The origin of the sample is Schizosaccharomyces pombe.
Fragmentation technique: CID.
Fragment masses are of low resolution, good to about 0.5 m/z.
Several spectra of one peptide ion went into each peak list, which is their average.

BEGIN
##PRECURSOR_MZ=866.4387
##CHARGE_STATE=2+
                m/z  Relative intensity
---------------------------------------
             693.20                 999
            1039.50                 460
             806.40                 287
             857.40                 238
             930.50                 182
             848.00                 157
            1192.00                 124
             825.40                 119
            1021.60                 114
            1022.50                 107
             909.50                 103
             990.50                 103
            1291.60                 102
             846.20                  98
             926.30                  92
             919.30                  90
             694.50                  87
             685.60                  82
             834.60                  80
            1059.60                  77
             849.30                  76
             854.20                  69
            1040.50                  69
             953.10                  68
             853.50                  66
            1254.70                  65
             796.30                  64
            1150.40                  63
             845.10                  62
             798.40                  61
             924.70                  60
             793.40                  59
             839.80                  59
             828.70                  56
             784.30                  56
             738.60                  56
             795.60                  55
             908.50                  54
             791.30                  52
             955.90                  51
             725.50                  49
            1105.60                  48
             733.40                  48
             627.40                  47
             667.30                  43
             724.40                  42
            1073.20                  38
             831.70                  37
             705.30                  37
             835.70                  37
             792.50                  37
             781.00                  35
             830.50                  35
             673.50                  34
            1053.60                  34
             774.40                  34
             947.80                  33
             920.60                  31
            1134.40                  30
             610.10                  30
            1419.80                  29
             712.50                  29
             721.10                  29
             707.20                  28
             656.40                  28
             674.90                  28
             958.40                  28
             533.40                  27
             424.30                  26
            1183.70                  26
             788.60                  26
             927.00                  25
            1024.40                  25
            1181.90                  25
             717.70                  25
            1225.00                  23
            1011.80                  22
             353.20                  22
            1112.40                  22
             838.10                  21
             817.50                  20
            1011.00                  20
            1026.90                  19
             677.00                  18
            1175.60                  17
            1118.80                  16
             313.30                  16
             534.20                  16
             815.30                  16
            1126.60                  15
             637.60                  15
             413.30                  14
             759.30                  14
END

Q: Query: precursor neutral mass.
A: Mass (neutral) 1730.863 Da, computed as (m/z − 1.00728) × 2.

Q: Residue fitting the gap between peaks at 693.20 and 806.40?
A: Subtraction gives 113.20, which matches the residue mass of leucine or isoleucine (L/I) (113.08).

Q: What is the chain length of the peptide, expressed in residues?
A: Residues: 15.

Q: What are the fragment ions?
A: 353.20: b4-NH3, 424.30: b5-NH3, 627.40: b6, 693.20: y5, 796.30: b8-NH3, 806.40: y6, 857.40: p-H2O 2+, 908.50: b9-H2O, 909.50: b9-NH3, 919.30: y7, 926.30: b9, 990.50: y8, 1021.60: b10-H2O, 1039.50: b10, 1040.50: b10 13C, 1105.60: y9, 1291.60: y10

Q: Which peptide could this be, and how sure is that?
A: QLAGAWDALIPYEER
Confidence: very high, 99%

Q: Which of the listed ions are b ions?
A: b6, b9 and b10.